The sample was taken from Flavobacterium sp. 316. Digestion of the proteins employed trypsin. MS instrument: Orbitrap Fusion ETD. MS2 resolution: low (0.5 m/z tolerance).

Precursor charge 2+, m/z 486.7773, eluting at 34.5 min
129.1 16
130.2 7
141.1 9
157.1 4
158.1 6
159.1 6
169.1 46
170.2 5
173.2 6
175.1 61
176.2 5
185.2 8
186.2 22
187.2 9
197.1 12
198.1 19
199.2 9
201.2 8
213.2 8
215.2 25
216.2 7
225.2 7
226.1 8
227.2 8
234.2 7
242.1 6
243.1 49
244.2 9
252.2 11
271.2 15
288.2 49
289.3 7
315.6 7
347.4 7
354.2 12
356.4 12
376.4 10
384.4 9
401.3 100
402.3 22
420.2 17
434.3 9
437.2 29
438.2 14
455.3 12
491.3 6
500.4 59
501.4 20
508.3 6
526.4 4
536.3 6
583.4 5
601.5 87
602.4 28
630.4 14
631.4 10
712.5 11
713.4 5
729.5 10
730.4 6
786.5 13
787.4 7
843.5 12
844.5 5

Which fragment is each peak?
y(1) +R at 175.1, y(2) +I at 288.2, y(3) +I at 401.3, y(4) +V at 500.4, y(5) +T at 601.5, y(6) +Q at 729.5, y(7) +G at 786.5, y(8) +G at 843.5, y(1)-H2O at 157.1, y(1)-NH3 at 158.1, y(2)-NH3 at 271.2, y(5)-H2O at 583.4, y(6)-NH3 at 712.5, b(2)-H2O at 169.1, b(3)-H2O at 226.1, b(4)-H2O at 354.2, b(5)-H2O at 455.3, a(2) at 159.1, y(3) 13C at 402.3, y(4) 13C at 501.4, y(5) 13C at 602.4, y(6)-NH3 13C at 713.4, y(6) 13C at 730.4, y(7) 13C at 787.4, y(8) 13C at 844.5

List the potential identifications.
EGGQTVIIR (0.99)

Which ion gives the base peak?
What appears at m/z 401.3 is y(3), namely the last 3 residues (IIR), charge 1+.

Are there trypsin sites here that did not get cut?
No.

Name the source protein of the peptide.
Lipoprotein (NU08_3932, A0A444VUB9, Flavobacterium anhuiense), residues 480 to 488; the same sequence is also encoded elsewhere (other genes: 2).

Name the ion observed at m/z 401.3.
The ion y(3) accounts for m/z 401.3: the last 3 residues (IIR), charge 1+.